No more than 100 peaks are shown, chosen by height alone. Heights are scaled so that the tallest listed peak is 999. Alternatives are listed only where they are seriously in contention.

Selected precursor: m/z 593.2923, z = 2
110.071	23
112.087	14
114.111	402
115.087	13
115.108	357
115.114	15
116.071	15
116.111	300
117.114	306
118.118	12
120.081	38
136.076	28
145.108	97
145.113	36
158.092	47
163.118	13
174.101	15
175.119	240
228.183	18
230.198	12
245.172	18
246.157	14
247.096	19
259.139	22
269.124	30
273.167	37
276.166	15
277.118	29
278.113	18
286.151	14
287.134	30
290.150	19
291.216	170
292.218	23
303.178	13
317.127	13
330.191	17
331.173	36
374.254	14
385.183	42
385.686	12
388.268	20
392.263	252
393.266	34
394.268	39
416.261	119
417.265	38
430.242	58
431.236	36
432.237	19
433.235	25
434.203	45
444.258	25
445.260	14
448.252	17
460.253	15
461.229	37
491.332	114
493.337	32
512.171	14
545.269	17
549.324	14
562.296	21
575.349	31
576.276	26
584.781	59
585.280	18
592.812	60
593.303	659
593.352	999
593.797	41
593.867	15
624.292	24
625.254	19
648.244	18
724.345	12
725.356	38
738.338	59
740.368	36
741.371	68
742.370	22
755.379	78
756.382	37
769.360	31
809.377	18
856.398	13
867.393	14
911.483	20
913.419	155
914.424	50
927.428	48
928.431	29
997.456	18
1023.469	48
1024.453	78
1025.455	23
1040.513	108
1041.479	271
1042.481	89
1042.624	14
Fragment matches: 114.111 reporter, 115.108 reporter, 117.114 reporter, 116.111 reporter, 175.119 y1, 913.419 y8, 145.108 intact tag, 584.781 precursor-NH3(2+), 738.338 b5, 430.242 y4-H2O, 914.424 y8 iso1, 158.092 y1-NH3, 725.356 y6, 273.167 b1, 461.229 b3, 269.124 internal-NAT-H2O, 287.134 internal-NAT, 136.076 imm. Y, 433.235 a3, 624.292 b4, 259.139 y2-NH3, 562.296 y5, 245.172 a1, 585.280 precursor-NH3(2+) iso1, 809.377 b6, 448.252 y4, 545.269 y5-NH3, 330.191 b2, 276.166 y2, 115.114 reporter, 112.087 imm. R-NH3, 856.398 y7, 118.118 reporter iso1
Best hit: (itraq4)-QGMYNATTR
Probability: 99%
Modified residues: an iTRAQ 4-plex tag on the N-terminus | Error: -2.5 ppm | Explained intensity: 37% | Backbone bonds with an ion: 8 of 8 | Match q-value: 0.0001 | Organism: Mus musculus | Precursor neutral mass: 1184.570 Da | Residues whose order the peaks leave open: none

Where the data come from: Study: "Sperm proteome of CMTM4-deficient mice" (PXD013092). Species of origin: Mus musculus. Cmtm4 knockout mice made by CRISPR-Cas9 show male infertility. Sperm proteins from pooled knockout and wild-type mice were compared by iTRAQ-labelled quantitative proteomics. Recorded for this sample: material: sperm; itraq mix: Cmtm4 knockout and wild type. The protease here was trypsin. Instrument of acquisition: Q Exactive.